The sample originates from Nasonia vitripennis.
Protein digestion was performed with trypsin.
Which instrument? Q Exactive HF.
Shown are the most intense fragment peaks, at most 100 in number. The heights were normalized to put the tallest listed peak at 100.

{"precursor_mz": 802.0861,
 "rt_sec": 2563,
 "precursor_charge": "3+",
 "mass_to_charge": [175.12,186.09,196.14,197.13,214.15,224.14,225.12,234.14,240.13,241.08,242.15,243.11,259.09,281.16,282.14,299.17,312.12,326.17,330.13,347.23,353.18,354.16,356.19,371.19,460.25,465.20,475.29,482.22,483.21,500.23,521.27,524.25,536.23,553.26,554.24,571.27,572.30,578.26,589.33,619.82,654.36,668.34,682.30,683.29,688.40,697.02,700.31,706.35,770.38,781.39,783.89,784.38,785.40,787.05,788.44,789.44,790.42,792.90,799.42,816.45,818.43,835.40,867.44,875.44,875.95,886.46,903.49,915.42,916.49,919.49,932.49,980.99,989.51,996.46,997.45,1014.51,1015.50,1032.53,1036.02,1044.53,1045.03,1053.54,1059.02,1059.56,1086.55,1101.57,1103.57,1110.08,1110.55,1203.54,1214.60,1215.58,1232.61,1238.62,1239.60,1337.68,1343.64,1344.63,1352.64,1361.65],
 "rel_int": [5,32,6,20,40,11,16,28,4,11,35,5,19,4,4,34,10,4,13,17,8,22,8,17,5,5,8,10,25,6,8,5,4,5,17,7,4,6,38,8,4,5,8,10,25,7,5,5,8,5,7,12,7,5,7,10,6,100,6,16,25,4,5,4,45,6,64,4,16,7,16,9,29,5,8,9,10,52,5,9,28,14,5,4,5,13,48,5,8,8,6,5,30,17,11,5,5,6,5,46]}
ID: NAIQNLN[Deamidated]GQLVHGQPIKC[Carbamidomethyl]EAAK
Certainty: secure, 98%
PTMs: deamidation on N7 and carbamidomethylation on C18 | Calculated monoisotopic mass: 2403.2329 Da | Precursor error: +1.5 ppm | Matched intensity: 24% | Bond coverage: 12 of 21
What each peak is: 186.09 (b2), 281.16 (b3-H2O), 282.14 (b3-NH3), 299.17 (b3), 356.19 (internal IQN), 524.25 (b5-NH3), 578.26 (y5), 619.82 (y11 2+), 654.36 (b6), 706.35 (y6), 818.43 (y15 2+), 867.44 (y16-NH3 2+), 875.95 (y16 2+), 916.49 (y8), 932.49 (y17 2+), 980.99 (y18-NH3 2+), 989.51 (y18 2+), 1045.03 (y19-NH3 2+), 1053.54 (y19 2+), 1101.57 (y10), 1110.08 (y20 2+), 1238.62 (y11), 1337.68 (y12)